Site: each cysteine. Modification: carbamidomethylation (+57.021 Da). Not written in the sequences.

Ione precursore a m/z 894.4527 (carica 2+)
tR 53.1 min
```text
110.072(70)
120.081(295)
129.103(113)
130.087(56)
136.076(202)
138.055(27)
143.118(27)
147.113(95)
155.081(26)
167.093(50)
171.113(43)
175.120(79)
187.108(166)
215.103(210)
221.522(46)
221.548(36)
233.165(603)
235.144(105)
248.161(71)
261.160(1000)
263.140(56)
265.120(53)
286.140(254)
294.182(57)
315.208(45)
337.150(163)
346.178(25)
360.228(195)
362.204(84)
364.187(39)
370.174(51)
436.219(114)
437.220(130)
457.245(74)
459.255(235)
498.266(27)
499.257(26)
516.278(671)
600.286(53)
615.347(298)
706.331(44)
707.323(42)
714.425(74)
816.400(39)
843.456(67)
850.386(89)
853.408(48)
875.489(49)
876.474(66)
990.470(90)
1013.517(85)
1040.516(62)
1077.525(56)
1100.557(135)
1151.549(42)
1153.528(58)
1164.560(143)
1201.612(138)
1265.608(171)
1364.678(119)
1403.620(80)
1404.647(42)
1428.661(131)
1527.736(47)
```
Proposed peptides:
- FLVYTSSM[Oxidation]EVVGPNTK | 0.99
PTMs: oxidation on M8; Chemical formula: C80H126N18O26S; Theoretical neutral mass: 1786.8811 Da; Error: +5.4 ppm; Bonds covered: 12 of 15; Source protein: 3 beta-hydroxysteroid dehydrogenase type 7 (HSD3B7, Q9H2F3); Organism: Homo sapiens; Precursor neutral mass: 1786.891 Da
Fragment assignments:
- y1+ +K, 147.113
- y2+ +T, 248.161
- y3+ +N, 362.204
- y4+ +P, 459.255
- y5+ +G, 516.278
- y6+ +V, 615.347
- y8+ +EV, 843.456
- y10+ +SM[Oxidation], 1077.525
- y11+ +S, 1164.560
- y12+ +T, 1265.608
- y13+ +Y, 1428.661
- y14+ +V, 1527.736
- b2+ +FL, 261.160
- b3+ +V, 360.228
- y1-H2O+, 129.103
- y1-NH3+, 130.087
- y5-H2O+, 498.266
- y5-NH3+, 499.257
- y11-CH4SO+, 1100.557
- y12-CH4SO+, 1201.612
- y13-CH4SO+, 1364.678
- y13-NH3++, 706.331
- a2+, 233.165
- internal-GP, 155.081
- internal-VY-CO, 235.144
- internal-VY, 263.140
- internal-YT, 265.120
- internal-VYT-H2O, 346.178
- internal-VYT, 364.187
- internal-GPNT, 370.174
- Imm-F, 120.081
- Imm-Y, 136.076

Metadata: The biological source of the sample is Homo sapiens. Protein digestion was performed with trypsin. Fragmentation: HCD.